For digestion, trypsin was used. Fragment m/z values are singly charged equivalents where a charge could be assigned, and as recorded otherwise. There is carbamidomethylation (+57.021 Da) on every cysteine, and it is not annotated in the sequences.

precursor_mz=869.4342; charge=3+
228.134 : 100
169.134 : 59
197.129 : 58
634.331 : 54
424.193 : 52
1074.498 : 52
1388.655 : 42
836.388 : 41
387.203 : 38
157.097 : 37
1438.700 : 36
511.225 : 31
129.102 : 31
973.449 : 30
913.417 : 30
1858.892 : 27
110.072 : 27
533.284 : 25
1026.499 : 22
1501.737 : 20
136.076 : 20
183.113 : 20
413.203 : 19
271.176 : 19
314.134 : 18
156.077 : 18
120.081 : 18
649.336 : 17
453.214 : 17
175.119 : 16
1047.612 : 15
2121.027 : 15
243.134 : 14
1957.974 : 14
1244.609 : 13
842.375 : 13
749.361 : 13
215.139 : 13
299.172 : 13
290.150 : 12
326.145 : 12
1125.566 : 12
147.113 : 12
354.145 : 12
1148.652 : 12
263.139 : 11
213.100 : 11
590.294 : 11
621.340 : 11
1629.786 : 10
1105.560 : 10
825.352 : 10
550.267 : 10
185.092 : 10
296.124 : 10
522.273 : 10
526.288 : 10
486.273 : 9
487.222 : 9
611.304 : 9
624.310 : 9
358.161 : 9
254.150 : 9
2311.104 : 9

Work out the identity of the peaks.
175.119 y1 +R | 533.284 y4 +PNF | 634.331 y5 +T | 749.361 y6 +D | 836.388 y7 +S | 973.449 y8 +H | 1074.498 y9 +T | 1244.609 y11 +GI | 1388.655 y13 +GS | 1501.737 y14 +L | 1858.892 y17 +LDE | 1957.974 y18 +V | 2121.027 y19 +Y | 2311.104 y20 +W[Trp->Kynurenin] | 197.129 b2 +VP | 486.273 b4 +VW[Trp->Kynurenin] | 649.336 b5 +Y | 1105.560 b9 | 169.134 a2 | 621.340 a5 | 215.139 internal IT | 243.134 internal EL | 263.139 internal YV | 290.150 internal VW[Trp->Kynurenin] | 296.124 internal DTP-H2O | 314.134 internal DTP | 326.145 internal THS | 354.145 internal W[Trp->Kynurenin]Y | 358.161 internal LDE | 387.203 internal PVW[Trp->Kynurenin] | 453.214 internal VW[Trp->Kynurenin]Y | 550.267 internal PVW[Trp->Kynurenin]Y | 110.072 imm H | 120.081 imm F | 136.076 imm Y

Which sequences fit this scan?
VPVW[Trp->Kynurenin]YVLDELGSGITHSDTPNFR [fairly confident]

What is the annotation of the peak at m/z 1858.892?
The annotation at m/z 1858.892 is y17, which stands for the last 17 residues (LDELGSGITHSDTPNFR), charge 1+.

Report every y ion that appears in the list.
y1, y4, y5, y6, y7, y8, y9, y11, y13, y14, y17, y18, y19 and y20.

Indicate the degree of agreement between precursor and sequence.
Taking 869.4344 as the calculated m/z, the error equals -0.2 ppm.